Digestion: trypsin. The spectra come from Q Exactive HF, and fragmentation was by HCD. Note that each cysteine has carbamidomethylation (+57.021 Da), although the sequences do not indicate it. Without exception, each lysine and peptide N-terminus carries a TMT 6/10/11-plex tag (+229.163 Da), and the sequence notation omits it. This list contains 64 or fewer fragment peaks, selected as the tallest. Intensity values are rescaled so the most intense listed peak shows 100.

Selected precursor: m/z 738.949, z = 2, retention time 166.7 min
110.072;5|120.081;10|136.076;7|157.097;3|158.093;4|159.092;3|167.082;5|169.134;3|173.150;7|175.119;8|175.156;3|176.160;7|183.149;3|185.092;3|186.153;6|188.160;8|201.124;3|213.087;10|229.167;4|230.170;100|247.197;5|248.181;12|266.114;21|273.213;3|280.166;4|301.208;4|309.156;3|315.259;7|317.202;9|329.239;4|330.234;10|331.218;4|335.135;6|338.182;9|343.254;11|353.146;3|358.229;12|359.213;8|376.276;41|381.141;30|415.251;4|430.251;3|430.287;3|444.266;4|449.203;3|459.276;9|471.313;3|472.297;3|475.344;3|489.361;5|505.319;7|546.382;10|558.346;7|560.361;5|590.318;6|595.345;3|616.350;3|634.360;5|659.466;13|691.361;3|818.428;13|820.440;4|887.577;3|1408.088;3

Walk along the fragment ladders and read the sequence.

Precursor m/z 738.949, charge 2+, neutral mass 1475.883 Da.

y ladder from the C-terminus, baseline water + proton = 19.018:
y1 376.276: +357.258 = K(+229.16)
y2 489.361: +113.085 = L/I
y3 546.382: +57.021 = G
y4 659.466: +113.084 = L/I
y6 887.577: +228.111 = a gap that may be D + L/I, or E + V, or M + P (this step gives no order)
The last y ion falls 589.31 short of MH+, which corresponds to residues left unassigned

The b ladder begins at 1.007 (a proton) and is read from the N-terminus:
b1 358.229: +357.222 = Q with the terminal +229.16
b2 459.276: +101.047 = T
b3 590.318: +131.042 = M
b5 818.428: +228.110 = a gap that may be D + L/I, or E + V, or M + P (this step gives no order)

Partial sequence: QTM(228.110 Da)LGLK. Leu and Ile weigh the same, so both are written L.

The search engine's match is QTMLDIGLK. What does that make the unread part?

228.110: LD, 228.111 by calculation
Its calculated mass is 1475.879 Da, and the precursor gives 1475.883.

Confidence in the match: confident
Labelled peaks: y1 at 376.276, y2 at 489.361, y3 at 546.382, y4 at 659.466, y4 2+ at 330.234, y6 at 887.577, b1 at 358.229, b2 at 459.276, b3 at 590.318, b5 at 818.428, whole tag at 230.170